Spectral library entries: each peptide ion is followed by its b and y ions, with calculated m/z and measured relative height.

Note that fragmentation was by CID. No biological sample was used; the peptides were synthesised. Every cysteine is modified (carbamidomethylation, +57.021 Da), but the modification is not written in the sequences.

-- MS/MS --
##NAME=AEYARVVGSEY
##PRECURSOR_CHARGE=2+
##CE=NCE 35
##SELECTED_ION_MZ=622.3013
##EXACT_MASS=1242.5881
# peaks
<182.0812, 32> <y1>
<201.0870, 29> <b2>
<296.1479, 1> <b5++>
<311.1237, 78> <y2>
<364.1503, 31> <b3>
<395.2163, 4> <b7++>
<398.1558, 75> <y3>
<405.2112, 1> <y7++>
<423.7271, 20> <b8++>
<435.1874, 18> <b4>
<440.7298, 1> <y8++>
<455.1772, 330> <y4>
<467.2431, 25> <b9++>
<522.2615, 77> <y9++>
<531.7643, 305> <b10++>
<554.2457, 177> <y5>
<586.7828, 8> <y10++>
<591.2885, 75> <b5>
<653.3141, 40> <y6>
<690.3569, 241> <b6>
<789.4254, 1000> <b7>
<809.4152, 52> <y7>
<846.4468, 204> <b8>
<880.4523, 56> <y8>
<933.4789, 197> <b9>
<1043.5156, 104> <y9>
<1062.5215, 188> <b10>
<1172.5582, 1> <y10>

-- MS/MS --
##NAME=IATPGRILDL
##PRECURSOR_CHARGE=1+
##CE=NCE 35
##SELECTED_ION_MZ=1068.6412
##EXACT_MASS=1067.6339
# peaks
<360.2129, 1> <y3>
<383.2289, 1> <b4>
<440.2504, 1> <b5>
<473.2970, 2> <y4>
<596.3515, 38> <b6>
<629.3981, 3> <y5>
<686.4196, 3> <y6>
<709.4355, 16> <b7>
<783.4723, 43> <y7>
<822.5196, 52> <b8>
<884.5200, 13> <y8>
<937.5466, 1000> <b9>
<955.5571, 299> <y9>

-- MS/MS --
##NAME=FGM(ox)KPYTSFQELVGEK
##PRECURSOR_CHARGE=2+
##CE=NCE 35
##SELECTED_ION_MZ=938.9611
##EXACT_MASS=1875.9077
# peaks
<276.1554, 13> <y2>
<333.1768, 85> <y3>
<352.1326, 101> <b3>
<432.2453, 49> <y4>
<464.7153, 1> <b8++>
<475.2531, 3> <y8++>
<480.2275, 61> <b4>
<518.7691, 44> <y9++>
<545.3293, 53> <y5>
<569.2930, 4> <y10++>
<577.2803, 8> <b5>
<602.2788, 7> <b10++>
<650.8246, 18> <y11++>
<666.8001, 11> <b11++>
<674.3719, 41> <y6>
<723.3421, 23> <b12++>
<740.3436, 26> <b6>
<763.3985, 94> <y13++>
<772.8763, 2> <b13++>
<801.3871, 18> <b14++>
<802.4305, 40> <y7>
<836.9162, 49> <y14++>
<841.3913, 69> <b7>
<865.4269, 63> <y15++>
<865.9084, 63> <b15++>
<928.4233, 34> <b8>
<949.4989, 46> <y8>
<1036.5310, 81> <y9>
<1075.4917, 10> <b9>
<1137.5786, 59> <y10>
<1203.5503, 27> <b10>
<1300.6420, 52> <y11>
<1332.5929, 25> <b11>
<1397.6947, 1000> <y12>
<1445.6770, 30> <b12>
<1525.7897, 35> <y13>
<1544.7454, 82> <b13>
<1601.7668, 23> <b14>
<1730.8094, 10> <b15>

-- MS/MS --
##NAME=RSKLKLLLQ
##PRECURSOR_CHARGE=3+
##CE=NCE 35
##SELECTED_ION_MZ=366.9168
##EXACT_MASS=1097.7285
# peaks
<147.0764, 113> <y1>
<186.6213, 1> <b3++>
<243.1634, 13> <b4++>
<244.1404, 5> <b2>
<260.1605, 19> <y2>
<307.2108, 13> <b5++>
<307.7154, 13> <y5++>
<363.7529, 1> <b6++>
<372.2354, 13> <b3>
<373.2445, 3> <y3>
<420.2949, 86> <b7++>
<428.3049, 10> <y7++>
<471.8210, 1> <y8++>
<476.8369, 1000> <b8++>
<485.3195, 40> <b4>
<486.3286, 25> <y4>
<613.4144, 3> <b5>
<614.4236, 6> <y5>
<726.4985, 5> <b6>
<727.5076, 3> <y6>
<839.5825, 1> <b7>
<855.6026, 1> <y7>

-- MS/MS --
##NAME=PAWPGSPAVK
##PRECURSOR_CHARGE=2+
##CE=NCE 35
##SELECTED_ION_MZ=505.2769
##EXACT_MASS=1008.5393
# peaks
<147.1128, 6> <y1>
<169.0972, 80> <b2>
<246.1812, 11> <y2>
<251.1552, 5> <y5++>
<279.6659, 3> <y6++>
<317.2183, 7> <y3>
<328.1923, 18> <y7++>
<355.1765, 456> <b3>
<414.2711, 43> <y4>
<421.2320, 334> <y8++>
<452.2292, 26> <b4>
<501.3031, 2> <y5>
<509.2507, 8> <b5>
<558.3246, 46> <y6>
<596.2827, 15> <b6>
<655.3774, 1000> <y7>
<693.3355, 37> <b7>
<764.3726, 17> <b8>
<841.4567, 214> <y8>
<863.4410, 37> <b9>
<912.4938, 43> <y9>

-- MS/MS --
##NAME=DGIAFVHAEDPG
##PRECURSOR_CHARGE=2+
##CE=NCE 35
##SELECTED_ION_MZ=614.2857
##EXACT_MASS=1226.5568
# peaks
<173.0557, 42> <b2>
<173.0921, 42> <y2>
<286.1397, 127> <b3>
<288.1190, 186> <y3>
<313.1324, 1> <y6++>
<357.1768, 81> <b4>
<406.2085, 1> <b8++>
<417.1616, 7> <y4>
<436.2009, 3> <y8++>
<471.7194, 30> <y9++>
<488.1987, 19> <y5>
<504.2453, 77> <b5>
<528.2433, 66> <b10++>
<528.2615, 66> <y10++>
<576.7697, 144> <b11++>
<603.3137, 60> <b6>
<625.2576, 96> <y6>
<724.3260, 168> <y7>
<740.3726, 31> <b7>
<811.4097, 28> <b8>
<871.3945, 240> <y8>
<940.4523, 403> <b9>
<942.4316, 424> <y9>
<1055.4792, 1000> <b10>
<1055.5156, 1000> <y10>
<1112.5371, 1> <y11>

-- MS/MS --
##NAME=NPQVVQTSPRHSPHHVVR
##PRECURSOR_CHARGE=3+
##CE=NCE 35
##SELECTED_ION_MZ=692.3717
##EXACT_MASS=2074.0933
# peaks
<212.1030, 8> <b2>
<255.6610, 1> <y4++>
<274.1874, 4> <y2>
<324.1904, 29> <y5++>
<340.1616, 72> <b3>
<372.7168, 18> <y6++>
<373.2558, 18> <y3>
<416.2328, 9> <y7++>
<439.2299, 74> <b4>
<484.7623, 9> <y8++>
<510.3147, 20> <y4>
<538.2984, 37> <b5>
<554.2989, 3> <b10++>
<562.8129, 6> <y9++>
<611.3392, 78> <y10++>
<647.3736, 10> <y5>
<654.8552, 1000> <y11++>
<705.3791, 161> <y12++>
<714.8707, 2> <b13++>
<744.4264, 62> <y6>
<767.4046, 12> <b7>
<769.4084, 261> <y13++>
<783.4002, 20> <b14++>
<831.4584, 9> <y7>
<851.9297, 5> <b15++>
<854.4366, 15> <b8>
<950.9981, 36> <b17++>
<951.4894, 36> <b9>
<968.5173, 7> <y8>
<981.0325, 8> <y17++>
<1107.5906, 2> <b10>
<1124.6184, 1> <y9>
<1221.6711, 1> <y10>
<1244.6494, 3> <b11>
<1331.6815, 2> <b12>

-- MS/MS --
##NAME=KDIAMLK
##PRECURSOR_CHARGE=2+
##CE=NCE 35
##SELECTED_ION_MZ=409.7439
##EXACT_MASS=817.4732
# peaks
<147.1128, 105> <y1>
<244.1292, 37> <b2>
<260.1969, 66> <y2>
<280.1490, 1> <b5++>
<288.1829, 3> <y5++>
<336.6911, 1> <b6++>
<345.6964, 1> <y6++>
<357.2133, 34> <b3>
<391.2374, 42> <y3>
<428.2504, 17> <b4>
<462.2745, 115> <y4>
<559.2908, 74> <b5>
<575.3585, 293> <y5>
<672.3749, 205> <b6>
<690.3855, 1000> <y6>

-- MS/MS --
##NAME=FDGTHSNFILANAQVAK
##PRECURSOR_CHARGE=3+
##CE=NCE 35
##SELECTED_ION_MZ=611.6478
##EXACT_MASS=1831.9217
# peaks
<218.1499, 35> <y2>
<263.1026, 32> <b2>
<315.6821, 14> <y6++>
<317.2183, 48> <y3>
<320.1241, 3> <b3>
<323.1350, 1> <b6++>
<351.2007, 43> <y7++>
<445.2769, 197> <y4>
<453.6907, 119> <b8++>
<464.2847, 60> <y9++>
<516.3140, 132> <y5>
<537.8190, 16> <y10++>
<558.2307, 134> <b5>
<566.7747, 220> <b10++>
<630.3569, 619> <y6>
<638.3564, 24> <y12++>
<645.2627, 18> <b6>
<659.3148, 66> <b12++>
<694.8333, 89> <b13++>
<701.3940, 752> <y7>
<706.8859, 6> <y13++>
<757.4097, 27> <y14++>
<758.8626, 52> <b14++>
<759.3057, 109> <b7>
<785.9205, 54> <y15++>
<814.4781, 1000> <y8>
<843.9153, 224> <b16++>
<906.3741, 237> <b8>
<927.5622, 38> <y9>
<1019.4581, 277> <b9>
<1074.6306, 3> <y10>
<1132.5422, 32> <b10>
<1188.6736, 1> <y11>
<1203.5793, 7> <b11>
<1275.7056, 1> <y12>
<1317.6222, 1> <b12>
<1388.6593, 1> <b13>
<1412.7645, 1> <y13>